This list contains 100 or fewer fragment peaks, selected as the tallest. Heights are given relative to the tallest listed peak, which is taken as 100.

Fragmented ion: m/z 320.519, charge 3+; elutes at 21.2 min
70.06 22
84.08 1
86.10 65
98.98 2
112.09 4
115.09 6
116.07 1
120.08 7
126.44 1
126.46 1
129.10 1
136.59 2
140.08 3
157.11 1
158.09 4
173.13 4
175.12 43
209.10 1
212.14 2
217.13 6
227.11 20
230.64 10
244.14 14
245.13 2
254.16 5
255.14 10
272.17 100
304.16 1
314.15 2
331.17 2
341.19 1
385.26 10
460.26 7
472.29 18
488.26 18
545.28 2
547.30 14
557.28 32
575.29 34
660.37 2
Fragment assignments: 175.12 -> y1, 272.17 -> y2, 136.59 -> y2^2, 385.26 -> y3, 472.29 -> y4, 244.14 -> b2, 341.19 -> b3, 488.26 -> b4, 575.29 -> b5, 157.11 -> y1-H2O, 158.09 -> y1-NH3, 254.16 -> y2-H2O, 255.14 -> y2-NH3, 227.11 -> b2-NH3, 557.28 -> b5-H2O, 460.26 -> a4, 547.30 -> a5, 217.13 -> internal-PF-CO, 245.13 -> internal-PF, 70.06 -> imm. P, 86.10 -> imm. L/I, 112.09 -> imm. R-NH3, 120.08 -> imm. F
Best match: SRPFSLPR
Assignment confidence: 99%
Close rivals: none found
Modifications: none
Molecular formula: C43H70N14O11
Theoretical neutral mass: 958.5348 Da
Share of listed intensity explained: 91%
Bond coverage: 6 of 7
Protein match: Transport protein USO1 (SMACR_09359, A0A8S8ZFR5)
Position in protein: 359-366
Organism: Sordaria macrospora

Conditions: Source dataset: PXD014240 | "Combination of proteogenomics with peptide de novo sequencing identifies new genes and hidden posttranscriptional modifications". Source species: Sordaria macrospora. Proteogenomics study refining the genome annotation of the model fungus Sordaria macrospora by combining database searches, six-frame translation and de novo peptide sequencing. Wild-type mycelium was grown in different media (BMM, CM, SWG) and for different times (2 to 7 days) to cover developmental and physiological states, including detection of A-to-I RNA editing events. Recorded for this sample: strain: R19027 (wild type); genotype: wild type; genome: PRJNA391581; material: mycelium; time: 7 days; medium: BMM liquid medium; method: trypsin digestion, pH 8. The digesting enzyme was trypsin.